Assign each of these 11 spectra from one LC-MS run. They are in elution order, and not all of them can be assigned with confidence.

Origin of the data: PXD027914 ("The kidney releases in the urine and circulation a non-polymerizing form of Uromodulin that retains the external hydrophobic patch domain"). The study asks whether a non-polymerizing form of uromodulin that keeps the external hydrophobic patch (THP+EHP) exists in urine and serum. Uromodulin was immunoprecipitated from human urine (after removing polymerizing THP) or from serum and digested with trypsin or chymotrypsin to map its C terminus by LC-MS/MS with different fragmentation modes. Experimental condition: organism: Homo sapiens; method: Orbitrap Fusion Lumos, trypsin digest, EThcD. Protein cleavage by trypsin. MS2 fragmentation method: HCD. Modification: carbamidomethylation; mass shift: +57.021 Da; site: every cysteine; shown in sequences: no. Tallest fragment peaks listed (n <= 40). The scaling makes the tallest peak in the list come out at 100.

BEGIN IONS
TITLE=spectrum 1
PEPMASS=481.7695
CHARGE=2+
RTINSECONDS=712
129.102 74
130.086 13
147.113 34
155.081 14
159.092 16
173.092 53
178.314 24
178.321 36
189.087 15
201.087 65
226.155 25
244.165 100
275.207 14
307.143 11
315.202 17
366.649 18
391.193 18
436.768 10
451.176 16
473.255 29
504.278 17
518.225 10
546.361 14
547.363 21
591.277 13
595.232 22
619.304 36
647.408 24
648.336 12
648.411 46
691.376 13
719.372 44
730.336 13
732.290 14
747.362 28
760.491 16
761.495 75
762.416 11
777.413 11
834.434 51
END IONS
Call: no confident match

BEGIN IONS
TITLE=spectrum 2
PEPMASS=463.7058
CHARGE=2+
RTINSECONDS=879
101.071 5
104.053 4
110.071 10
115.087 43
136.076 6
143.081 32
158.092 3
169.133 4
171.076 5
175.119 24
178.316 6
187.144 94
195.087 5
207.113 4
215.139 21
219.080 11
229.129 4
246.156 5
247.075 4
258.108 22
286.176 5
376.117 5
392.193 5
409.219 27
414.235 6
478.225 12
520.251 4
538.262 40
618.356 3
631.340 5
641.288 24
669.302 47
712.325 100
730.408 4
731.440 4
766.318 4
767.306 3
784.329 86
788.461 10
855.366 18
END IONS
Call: AADMFSER
Confidence in the match: 75%
Also possible: none close
Interpreted peaks: 175.119 is y1 | 538.262 is y4 | 669.302 is y5 | 784.329 is y6 | 855.366 is y7 | 143.081 is b2 | 258.108 is b3 | 158.092 is y1-17 | 520.251 is y4-18 | 766.318 is y6-18 | 767.306 is y6-17 | 115.087 is a2 | 219.080 is int DM-28 | 247.075 is int DM | 104.053 is Imm-M
Likely co-fragmented peptide: TIAYSTDR [z=2] - 215.139 is b2 | 286.176 is b3 | 478.225 is y4 | 641.288 is y5 | 712.325 is y6

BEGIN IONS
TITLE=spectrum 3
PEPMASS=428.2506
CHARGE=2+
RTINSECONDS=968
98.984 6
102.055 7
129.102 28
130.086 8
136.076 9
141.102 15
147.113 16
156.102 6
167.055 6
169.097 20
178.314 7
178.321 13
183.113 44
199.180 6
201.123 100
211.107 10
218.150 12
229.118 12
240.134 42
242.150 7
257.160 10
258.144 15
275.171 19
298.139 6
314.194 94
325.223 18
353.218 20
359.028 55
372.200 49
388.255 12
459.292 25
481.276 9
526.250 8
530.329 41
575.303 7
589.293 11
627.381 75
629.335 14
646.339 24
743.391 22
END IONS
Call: EVPAAIQK
Confidence in the match: 98%
Also possible: none close
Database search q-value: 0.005
Order not shown by the fragments: E1-V2
Interpreted peaks: 147.113 is y1 | 275.171 is y2 | 388.255 is y3 | 459.292 is y4 | 530.329 is y5 | 627.381 is y6 | 314.194 is y6(2+) | 229.118 is b2 | 129.102 is y1-18 | 130.086 is y1-17 | 257.160 is y2-18 | 258.144 is y2-17 | 211.107 is b2-18 | 102.055 is a1 | 201.123 is a2 | 141.102 is int PA-28 | 169.097 is int PA | 240.134 is int PAA | 242.150 is int IQ | 353.218 is int PAAI | 481.276 is int PAAIQ

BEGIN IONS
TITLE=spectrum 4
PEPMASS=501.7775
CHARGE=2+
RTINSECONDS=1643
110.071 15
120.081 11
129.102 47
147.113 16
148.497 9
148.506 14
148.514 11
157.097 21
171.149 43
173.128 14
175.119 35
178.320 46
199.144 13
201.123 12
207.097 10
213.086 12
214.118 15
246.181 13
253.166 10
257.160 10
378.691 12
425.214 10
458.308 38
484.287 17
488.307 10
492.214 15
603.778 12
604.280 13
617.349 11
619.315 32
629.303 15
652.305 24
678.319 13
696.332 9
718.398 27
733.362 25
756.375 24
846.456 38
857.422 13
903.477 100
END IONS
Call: unknown

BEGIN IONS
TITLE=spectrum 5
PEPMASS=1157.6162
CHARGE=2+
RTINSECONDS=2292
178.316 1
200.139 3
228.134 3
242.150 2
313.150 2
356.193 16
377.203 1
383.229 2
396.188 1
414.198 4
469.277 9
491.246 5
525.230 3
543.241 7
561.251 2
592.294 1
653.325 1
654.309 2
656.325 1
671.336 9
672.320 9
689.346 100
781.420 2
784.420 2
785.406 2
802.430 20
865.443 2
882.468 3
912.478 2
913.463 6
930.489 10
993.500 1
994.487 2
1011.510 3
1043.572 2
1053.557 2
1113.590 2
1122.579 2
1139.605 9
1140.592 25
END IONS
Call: no peptide assigned

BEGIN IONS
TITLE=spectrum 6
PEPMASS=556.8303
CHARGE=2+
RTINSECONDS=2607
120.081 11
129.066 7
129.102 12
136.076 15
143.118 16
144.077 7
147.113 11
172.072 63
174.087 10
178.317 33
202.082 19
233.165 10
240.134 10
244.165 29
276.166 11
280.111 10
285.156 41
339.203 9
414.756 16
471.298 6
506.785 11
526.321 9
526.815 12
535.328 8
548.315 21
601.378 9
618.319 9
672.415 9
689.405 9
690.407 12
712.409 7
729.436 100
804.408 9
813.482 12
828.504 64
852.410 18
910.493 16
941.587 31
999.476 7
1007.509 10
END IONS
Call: unidentified

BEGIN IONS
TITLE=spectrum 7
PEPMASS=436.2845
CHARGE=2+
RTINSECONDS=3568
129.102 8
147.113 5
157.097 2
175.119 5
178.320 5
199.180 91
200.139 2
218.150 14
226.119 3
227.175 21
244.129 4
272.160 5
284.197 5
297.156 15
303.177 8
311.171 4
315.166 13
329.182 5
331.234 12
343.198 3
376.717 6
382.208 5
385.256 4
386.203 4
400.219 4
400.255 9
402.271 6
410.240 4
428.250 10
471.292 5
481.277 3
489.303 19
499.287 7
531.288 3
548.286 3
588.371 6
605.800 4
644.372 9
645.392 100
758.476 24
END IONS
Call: LLGVSALAK
Confidence in the match: 99%
Also possible: none close
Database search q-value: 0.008
Order not shown by the fragments: none
Interpreted peaks: 147.113 is y1 | 218.150 is y2 | 331.234 is y3 | 402.271 is y4 | 489.303 is y5 | 588.371 is y6 | 645.392 is y7 | 758.476 is y8 | 227.175 is b2 | 284.197 is b3 | 129.102 is y1-18 | 200.139 is y2-18 | 471.292 is y5-18 | 199.180 is a2 | 157.097 is int GV | 226.119 is int GVS-18 | 244.129 is int GVS | 272.160 is int SAL | 315.166 is int GVSA | 343.198 is int SALA

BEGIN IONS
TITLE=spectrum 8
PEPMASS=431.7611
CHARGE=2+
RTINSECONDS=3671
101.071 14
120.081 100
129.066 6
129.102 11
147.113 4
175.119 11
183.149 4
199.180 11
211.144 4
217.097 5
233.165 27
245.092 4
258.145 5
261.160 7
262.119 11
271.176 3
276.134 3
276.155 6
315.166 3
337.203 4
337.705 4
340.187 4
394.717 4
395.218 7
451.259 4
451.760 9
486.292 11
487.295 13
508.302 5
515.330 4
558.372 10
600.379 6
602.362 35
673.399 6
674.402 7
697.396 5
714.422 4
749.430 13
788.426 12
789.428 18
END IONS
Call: LFSQVLR
Confidence in the match: 45%
Also possible: LFSNIIR, 20%
More than one sequence is compatible with the scan.
Interpreted peaks, taking the likeliest candidate: 175.119 is y1 | 515.330 is y4 | 602.362 is y5 | 749.430 is y6 | 261.160 is b2 | 271.176 is y2-17 | 233.165 is a2 | 315.166 is int SQV | 101.071 is Imm-Q | 120.081 is Imm-F
Likely co-fragmented peptide: GAFLIDDKGVVR [z=3] - 129.066 is b2 | 276.134 is b3 | 558.372 is y5 | 673.399 is y6 | 788.426 is y7

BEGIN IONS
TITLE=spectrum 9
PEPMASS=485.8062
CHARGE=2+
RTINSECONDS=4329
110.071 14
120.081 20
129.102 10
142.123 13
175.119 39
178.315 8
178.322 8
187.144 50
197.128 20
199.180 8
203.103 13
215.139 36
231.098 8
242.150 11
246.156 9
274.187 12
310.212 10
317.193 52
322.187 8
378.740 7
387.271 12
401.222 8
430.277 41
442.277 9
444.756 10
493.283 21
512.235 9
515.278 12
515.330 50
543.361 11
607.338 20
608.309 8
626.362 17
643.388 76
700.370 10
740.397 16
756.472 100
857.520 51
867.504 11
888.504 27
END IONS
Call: LTLQQLVR
Confidence in the match: 99%
Also possible: none close
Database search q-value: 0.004
Order not shown by the fragments: none
Interpreted peaks: 175.119 is y1 | 274.187 is y2 | 387.271 is y3 | 515.330 is y4 | 643.388 is y5 | 756.472 is y6 | 378.740 is y6(2+) | 857.520 is y7 | 215.139 is b2 | 626.362 is y5-17 | 197.128 is b2-18 | 310.212 is b3-18 | 187.144 is a2 | 242.150 is int LQ
Likely co-fragmented peptide: LAHLRPAEPIDADLIAAR [z=4] - 246.156 is y2 | 317.193 is y3 | 322.187 is b3 | 430.277 is y4 | 543.361 is y5 | 888.504 is b8

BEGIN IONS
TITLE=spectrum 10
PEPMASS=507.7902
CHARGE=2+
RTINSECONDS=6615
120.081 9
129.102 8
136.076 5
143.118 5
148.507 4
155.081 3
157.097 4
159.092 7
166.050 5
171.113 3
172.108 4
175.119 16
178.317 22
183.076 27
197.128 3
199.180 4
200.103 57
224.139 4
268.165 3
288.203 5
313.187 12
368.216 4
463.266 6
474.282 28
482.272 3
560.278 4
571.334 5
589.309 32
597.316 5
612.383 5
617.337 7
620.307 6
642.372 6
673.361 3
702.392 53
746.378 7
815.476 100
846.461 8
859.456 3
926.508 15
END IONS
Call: AQLLDWLR
Confidence in the match: 95%
Also possible: none close
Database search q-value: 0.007
Order not shown by the fragments: A1-Q2
Interpreted peaks: 175.119 is y1 | 288.203 is y2 | 474.282 is y3 | 589.309 is y4 | 702.392 is y5 | 815.476 is y6 | 200.103 is b2 | 313.187 is b3 | 926.508 is y7-17 | 463.266 is y7-18(2+) | 183.076 is b2-17 | 172.108 is a2 | 159.092 is Imm-W

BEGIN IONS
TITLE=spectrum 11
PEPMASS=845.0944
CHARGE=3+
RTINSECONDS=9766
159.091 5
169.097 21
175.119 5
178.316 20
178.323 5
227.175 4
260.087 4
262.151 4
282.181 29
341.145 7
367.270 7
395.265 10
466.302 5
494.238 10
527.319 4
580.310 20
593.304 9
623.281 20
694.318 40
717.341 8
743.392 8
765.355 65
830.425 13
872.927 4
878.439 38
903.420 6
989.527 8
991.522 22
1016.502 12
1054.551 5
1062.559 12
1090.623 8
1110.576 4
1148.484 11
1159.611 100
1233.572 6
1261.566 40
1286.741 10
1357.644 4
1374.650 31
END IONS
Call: DGSVWSTDKDGLIPALLAAEMTSR
Confidence in the match: 95%
Also possible: none close
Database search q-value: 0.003
Order not shown by the fragments: D1-S3, V4-G11, M21-T22
Interpreted peaks: 175.119 is y1 | 262.151 is y2 | 494.238 is y4 | 623.281 is y5 | 694.318 is y6 | 765.355 is y7 | 878.439 is y8 | 991.522 is y9 | 1062.559 is y10 | 1159.611 is y11 | 580.310 is y11(2+) | 260.087 is b3 | 1148.484 is b11 | 1261.566 is b12 | 1374.650 is b13 | 341.145 is b4-18 | 1233.572 is a12 | 169.097 is int PA | 227.175 is int LI | 282.181 is int IPA | 395.265 is int LIPA | 466.302 is int PALLA | 159.091 is Imm-W